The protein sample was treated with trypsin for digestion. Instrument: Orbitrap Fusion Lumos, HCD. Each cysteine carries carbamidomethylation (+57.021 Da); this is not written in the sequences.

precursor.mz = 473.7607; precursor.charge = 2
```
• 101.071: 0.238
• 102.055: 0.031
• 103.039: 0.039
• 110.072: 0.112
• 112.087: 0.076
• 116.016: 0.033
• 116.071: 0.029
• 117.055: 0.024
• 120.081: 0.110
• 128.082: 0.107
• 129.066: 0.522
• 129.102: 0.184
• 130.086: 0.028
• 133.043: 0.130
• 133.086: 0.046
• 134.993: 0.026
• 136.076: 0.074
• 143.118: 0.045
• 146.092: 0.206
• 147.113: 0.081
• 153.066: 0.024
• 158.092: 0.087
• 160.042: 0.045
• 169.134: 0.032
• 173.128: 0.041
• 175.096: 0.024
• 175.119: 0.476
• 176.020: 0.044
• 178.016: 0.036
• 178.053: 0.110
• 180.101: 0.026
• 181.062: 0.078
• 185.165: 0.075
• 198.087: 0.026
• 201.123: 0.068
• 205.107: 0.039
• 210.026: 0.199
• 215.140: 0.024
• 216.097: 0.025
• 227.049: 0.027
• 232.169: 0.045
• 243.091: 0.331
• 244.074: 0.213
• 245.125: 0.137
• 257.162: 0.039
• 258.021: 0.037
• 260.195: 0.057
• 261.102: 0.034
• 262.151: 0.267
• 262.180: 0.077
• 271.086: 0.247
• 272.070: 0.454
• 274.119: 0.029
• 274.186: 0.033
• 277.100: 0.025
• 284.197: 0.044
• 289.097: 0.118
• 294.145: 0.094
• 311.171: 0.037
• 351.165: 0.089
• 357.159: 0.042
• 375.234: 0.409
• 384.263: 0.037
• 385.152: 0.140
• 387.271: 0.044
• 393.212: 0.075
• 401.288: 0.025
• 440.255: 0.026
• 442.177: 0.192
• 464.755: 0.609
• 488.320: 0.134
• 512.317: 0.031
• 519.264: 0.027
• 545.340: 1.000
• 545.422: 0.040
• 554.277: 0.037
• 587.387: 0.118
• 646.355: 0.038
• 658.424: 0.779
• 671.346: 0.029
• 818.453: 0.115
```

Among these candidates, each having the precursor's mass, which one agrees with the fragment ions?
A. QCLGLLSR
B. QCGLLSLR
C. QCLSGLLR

Candidate A.

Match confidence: very strong
Peak identities:
* 545.34 = y5
* 658.42 = y6
* 464.76 = parent-H2O 2+
* 175.12 = y1
* 272.07 = b2-NH3
* 375.23 = y3
* 262.15 = y2
* 271.09 = b2-H2O
* 101.07 = a1
* 442.18 = b4-NH3
* 385.15 = b3-NH3
* 245.13 = y2-NH3
* 488.32 = y4
* 133.04 = immonium C(cam)
* 289.10 = b2
* 818.45 = y7
* 158.09 = y1-NH3
* 112.09 = immonium R-NH3
* 201.12 = internal LS
* 284.20 = internal LGL
* 173.13 = internal LS-CO
* 554.28 = b5-H2O
* 261.10 = a2
* 274.12 = internal CL